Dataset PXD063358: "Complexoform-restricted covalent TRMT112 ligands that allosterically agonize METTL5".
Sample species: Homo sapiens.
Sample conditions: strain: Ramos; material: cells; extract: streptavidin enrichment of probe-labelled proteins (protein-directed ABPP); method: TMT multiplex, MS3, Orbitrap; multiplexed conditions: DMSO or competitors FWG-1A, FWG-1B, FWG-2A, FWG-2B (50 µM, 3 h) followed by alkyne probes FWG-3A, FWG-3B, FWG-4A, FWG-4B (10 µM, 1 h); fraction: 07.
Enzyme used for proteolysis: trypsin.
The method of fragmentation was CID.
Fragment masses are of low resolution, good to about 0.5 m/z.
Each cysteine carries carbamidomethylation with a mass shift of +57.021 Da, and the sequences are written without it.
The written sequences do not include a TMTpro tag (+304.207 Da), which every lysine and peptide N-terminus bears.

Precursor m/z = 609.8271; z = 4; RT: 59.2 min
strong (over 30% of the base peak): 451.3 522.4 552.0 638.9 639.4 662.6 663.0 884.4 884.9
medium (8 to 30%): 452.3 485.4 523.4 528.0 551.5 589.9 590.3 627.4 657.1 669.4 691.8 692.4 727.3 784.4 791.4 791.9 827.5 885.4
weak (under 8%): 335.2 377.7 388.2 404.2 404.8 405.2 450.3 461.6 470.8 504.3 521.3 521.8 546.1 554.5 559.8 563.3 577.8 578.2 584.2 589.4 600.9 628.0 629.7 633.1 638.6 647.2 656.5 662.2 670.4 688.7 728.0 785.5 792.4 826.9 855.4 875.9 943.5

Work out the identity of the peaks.
451.3 y1+ +K; 522.4 y2+ +A; 669.4 y3+ +F; 784.4 y4+ +D; 855.4 y5+ +A; 656.5 y9++; 563.3 b8++; 727.3 b11++ +QEA; 791.4 b12++ +Q; 826.9 b13++ +A; 884.4 b14++ +D; 485.4 a2+; 528.0 b7++ or y7++; 627.4 b9++ or a4+; 691.8 y10++ or b10++; 452.3 y1+ 13C; 523.4 y2+ 13C; 670.4 y3+ 13C; 785.5 y4+ 13C

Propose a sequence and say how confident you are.
#1 AHAAVWNAQEAQADFAK - confident

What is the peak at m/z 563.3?
m/z 563.3 is due to b8++, that is, the first 8 residues (AHAAVWNA), charge 2+.

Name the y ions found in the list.
y1, y2, y3, y4, y5 and y9.

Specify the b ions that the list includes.
b8, b11, b12, b13 and b14.